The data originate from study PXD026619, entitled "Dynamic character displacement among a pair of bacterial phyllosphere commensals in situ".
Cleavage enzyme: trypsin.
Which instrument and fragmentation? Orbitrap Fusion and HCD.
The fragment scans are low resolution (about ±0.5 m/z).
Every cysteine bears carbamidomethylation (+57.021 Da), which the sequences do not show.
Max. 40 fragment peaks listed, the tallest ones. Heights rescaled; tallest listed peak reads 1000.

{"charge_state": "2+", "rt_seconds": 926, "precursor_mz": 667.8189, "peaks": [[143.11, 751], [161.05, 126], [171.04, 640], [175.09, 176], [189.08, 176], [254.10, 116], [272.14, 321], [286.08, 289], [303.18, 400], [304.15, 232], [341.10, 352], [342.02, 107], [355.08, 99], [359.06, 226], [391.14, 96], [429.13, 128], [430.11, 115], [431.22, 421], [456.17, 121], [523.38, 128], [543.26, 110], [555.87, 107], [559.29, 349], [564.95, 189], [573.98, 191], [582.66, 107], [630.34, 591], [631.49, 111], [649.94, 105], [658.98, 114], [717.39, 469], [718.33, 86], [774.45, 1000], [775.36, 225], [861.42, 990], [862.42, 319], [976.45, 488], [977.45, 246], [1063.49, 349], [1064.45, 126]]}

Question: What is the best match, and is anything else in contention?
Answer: GITSDSGSAQQGAR
Certainty: 0.99

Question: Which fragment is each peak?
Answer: 175.09 -> y_1+, 303.18 -> y_3+, 431.22 -> y_4+, 559.29 -> y_5+, 630.34 -> y_6+, 717.39 -> y_7+, 774.45 -> y_8+, 861.42 -> y_9+, 976.45 -> y_10+, 1063.49 -> y_11+, 171.04 -> b_2+, 272.14 -> b_3+, 286.08 -> y_3-NH3+, 523.38 -> y_11-H2O++, 573.98 -> y_12-H2O++, 254.10 -> b_3-H2O+, 341.10 -> b_4-H2O+, 456.17 -> b_5-H2O+, 543.26 -> b_6-H2O+, 143.11 -> a_2+, 359.06 -> b_4+ or y_7++, 658.98 -> parent-H2O++, 631.49 -> y_6+ M+1, 718.33 -> y_7+ M+1, 775.36 -> y_8+ M+1, 862.42 -> y_9+ M+1, 977.45 -> y_10+ M+1, 1064.45 -> y_11+ M+1

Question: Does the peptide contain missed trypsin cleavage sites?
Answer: No missed sites.

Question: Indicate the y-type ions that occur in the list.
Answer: y1, y3, y4, y5, y6, y7, y8, y9, y10 and y11.

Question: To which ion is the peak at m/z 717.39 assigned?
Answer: The ion y_7+ accounts for m/z 717.39: the last 7 residues (SAQQGAR), charge 1+.

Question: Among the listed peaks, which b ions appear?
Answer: b2 and b3.